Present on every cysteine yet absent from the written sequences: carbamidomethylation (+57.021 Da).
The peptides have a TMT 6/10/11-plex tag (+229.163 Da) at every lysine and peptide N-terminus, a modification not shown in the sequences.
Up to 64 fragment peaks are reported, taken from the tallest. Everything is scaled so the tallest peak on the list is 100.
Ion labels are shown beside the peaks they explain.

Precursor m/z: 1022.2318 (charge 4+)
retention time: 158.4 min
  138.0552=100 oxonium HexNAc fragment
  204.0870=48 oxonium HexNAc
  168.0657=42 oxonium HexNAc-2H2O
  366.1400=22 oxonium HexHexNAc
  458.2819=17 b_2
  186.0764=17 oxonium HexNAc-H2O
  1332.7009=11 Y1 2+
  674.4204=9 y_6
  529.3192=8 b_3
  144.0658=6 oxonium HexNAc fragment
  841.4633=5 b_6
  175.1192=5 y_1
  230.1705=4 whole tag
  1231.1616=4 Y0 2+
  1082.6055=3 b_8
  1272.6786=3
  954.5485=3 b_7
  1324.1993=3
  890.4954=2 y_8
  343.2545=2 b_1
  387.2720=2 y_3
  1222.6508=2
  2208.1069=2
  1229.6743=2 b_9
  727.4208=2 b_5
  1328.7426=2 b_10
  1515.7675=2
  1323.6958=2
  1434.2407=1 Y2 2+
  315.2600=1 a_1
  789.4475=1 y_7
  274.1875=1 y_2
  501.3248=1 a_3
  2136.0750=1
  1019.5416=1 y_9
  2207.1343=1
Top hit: LDAPTNLQFVN[+1622.5816]ETDSTVLVR at M+2
Estimated probability: 90%
Bond coverage: 16 of 19
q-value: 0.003
From protein: Fibronectin (FN1, P02751)
Location: 997-1016
Protein's organism: Homo sapiens

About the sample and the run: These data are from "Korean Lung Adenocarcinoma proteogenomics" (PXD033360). Derived from Homo sapiens. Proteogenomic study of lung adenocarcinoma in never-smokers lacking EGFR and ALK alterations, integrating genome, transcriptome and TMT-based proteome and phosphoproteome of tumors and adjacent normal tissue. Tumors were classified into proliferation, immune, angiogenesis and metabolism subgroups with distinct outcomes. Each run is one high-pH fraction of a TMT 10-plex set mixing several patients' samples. Recorded for this sample: material: lung tissue; clinical group: never-smoker lung adenocarcinoma without EGFR or ALK alteration; extract: tryptic peptides, high-pH reversed-phase fraction, global proteome; fraction: 8. Protein cleavage by trypsin. Acquisition details: instrument Q Exactive, fragmentation HCD.